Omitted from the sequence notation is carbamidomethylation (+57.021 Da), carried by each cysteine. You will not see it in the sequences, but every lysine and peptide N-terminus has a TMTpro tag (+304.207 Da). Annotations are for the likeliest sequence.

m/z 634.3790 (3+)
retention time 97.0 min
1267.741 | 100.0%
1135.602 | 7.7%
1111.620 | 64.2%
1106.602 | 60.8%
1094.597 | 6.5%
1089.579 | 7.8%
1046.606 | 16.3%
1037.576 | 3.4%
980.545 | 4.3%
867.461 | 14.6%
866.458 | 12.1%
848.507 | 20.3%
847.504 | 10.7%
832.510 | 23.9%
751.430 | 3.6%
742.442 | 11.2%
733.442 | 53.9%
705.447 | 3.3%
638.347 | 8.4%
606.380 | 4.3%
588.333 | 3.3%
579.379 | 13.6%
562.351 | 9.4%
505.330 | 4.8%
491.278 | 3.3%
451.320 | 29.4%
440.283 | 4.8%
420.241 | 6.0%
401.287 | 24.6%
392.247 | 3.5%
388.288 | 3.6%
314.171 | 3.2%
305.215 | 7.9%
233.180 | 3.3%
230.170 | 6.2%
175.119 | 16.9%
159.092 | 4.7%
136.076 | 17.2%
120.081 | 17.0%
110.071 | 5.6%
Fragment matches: 136.076 -> immonium Y | 305.215 -> tag ion | 314.171 -> int VVD | 392.247 -> b1 | 451.320 -> y1 | 505.330 -> b2 | 562.351 -> y2-NH3 | 579.379 -> y2 | 606.380 -> a3 | 705.447 -> a4 | 733.442 -> b4 | 742.442 -> y3 | 832.510 -> b5 | 1046.606 -> b7
Best candidate: SLEVVVDLYQK
Conf.: 99%
Mods: only the fixed ones
Formula: C75[13C]14H147N15[15N]4O25
Monoisotopic mass: 1900.1167 Da
Intensity explained: 32%
Backbone bonds with an ion: 8 of 10
Taxon: Rattus norvegicus
Observed mass: 1900.115 Da

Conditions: Species of origin: Rattus norvegicus. Conditions of this sample: material: hippocampus; time: young adult (8 weeks old at start); tmt mix: ethanol gavage and water gavage rats; fraction: 7. Protein cleavage by trypsin. The spectra were recorded on Q Exactive HF.